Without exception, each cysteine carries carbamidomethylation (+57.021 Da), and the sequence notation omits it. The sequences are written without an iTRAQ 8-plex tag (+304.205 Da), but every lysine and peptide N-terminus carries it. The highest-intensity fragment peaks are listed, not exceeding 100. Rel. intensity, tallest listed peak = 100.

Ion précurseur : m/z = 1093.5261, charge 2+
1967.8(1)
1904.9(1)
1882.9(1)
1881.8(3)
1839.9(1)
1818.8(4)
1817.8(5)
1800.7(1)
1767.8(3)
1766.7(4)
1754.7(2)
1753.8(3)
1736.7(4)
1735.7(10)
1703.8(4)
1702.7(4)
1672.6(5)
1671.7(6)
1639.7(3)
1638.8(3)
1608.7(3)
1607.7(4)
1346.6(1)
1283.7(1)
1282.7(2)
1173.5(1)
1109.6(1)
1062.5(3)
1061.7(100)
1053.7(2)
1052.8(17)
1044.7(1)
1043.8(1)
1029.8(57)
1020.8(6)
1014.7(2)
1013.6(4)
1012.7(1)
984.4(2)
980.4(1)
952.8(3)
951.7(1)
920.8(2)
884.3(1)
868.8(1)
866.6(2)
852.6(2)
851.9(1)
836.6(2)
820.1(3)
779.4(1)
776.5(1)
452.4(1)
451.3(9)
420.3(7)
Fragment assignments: {"451.3": "y1", "1013.6": "y6", "1766.7": "y12", "420.3": "b1", "1173.5": "b7", "1735.7": "b12", "452.4": "y1+i", "1014.7": "y6+i", "1736.7": "b12+i", "1767.8": "y12+i"}
Sequences that fit:
1. DCM[+15.9949]LGM[+15.9949]EFSGRDK | 90%
Mods: oxidation on M3 and oxidation on M6 | Chemical formula: C76[13C]14H148N24[15N]2O30S3 | Precursor error: -2.3 ppm | Bonds covered: 3 of 12

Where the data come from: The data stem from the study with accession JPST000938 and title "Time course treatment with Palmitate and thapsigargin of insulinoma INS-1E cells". Sample organism: Rattus rattus. Sample conditions: material: INS-1E insulinoma cells; strain: INS-1E. The peptides result from digestion with trypsin. Instrument: LTQ Orbitrap Velos; fragmentation: CID. Fragment m/z values are accurate only to about 0.5.